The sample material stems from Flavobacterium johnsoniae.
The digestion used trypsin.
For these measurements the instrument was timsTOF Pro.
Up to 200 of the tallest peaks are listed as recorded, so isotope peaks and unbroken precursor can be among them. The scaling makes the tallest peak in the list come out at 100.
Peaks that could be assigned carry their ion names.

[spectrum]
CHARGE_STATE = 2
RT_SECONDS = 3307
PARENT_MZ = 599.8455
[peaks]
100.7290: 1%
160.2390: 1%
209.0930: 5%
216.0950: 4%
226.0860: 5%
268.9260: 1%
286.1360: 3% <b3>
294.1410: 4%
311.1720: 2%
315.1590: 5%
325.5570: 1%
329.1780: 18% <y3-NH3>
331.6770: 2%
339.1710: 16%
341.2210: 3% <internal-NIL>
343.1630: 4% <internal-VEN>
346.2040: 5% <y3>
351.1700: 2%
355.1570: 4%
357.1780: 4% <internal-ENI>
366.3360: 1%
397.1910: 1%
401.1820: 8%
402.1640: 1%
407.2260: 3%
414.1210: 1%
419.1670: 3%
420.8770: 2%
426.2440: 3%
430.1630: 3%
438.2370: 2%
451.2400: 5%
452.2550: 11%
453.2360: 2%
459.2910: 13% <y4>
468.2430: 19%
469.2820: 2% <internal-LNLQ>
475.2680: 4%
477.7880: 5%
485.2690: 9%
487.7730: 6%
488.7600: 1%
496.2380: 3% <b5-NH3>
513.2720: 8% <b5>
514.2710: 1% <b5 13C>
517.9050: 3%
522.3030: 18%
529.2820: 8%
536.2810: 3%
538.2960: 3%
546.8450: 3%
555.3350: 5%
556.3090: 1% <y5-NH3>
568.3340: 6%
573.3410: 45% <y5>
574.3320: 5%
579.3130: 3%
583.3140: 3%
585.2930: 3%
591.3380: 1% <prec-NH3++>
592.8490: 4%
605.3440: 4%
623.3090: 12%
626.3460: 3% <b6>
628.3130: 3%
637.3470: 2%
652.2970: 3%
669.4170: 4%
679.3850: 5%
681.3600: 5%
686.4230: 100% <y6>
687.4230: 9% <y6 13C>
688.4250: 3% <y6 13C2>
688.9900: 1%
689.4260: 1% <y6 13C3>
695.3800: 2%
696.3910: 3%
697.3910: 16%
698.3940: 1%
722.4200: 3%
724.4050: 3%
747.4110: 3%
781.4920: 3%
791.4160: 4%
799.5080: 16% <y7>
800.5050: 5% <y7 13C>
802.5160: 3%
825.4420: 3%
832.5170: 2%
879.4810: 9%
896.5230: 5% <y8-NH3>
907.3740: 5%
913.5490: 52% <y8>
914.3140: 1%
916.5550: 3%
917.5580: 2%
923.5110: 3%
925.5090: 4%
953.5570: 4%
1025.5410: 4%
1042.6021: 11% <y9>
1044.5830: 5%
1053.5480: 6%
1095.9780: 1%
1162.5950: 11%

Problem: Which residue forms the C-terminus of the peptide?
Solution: That is lysine (K).

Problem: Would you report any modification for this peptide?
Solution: Negative.

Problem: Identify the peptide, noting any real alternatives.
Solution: GVENILNLQAK (0.99)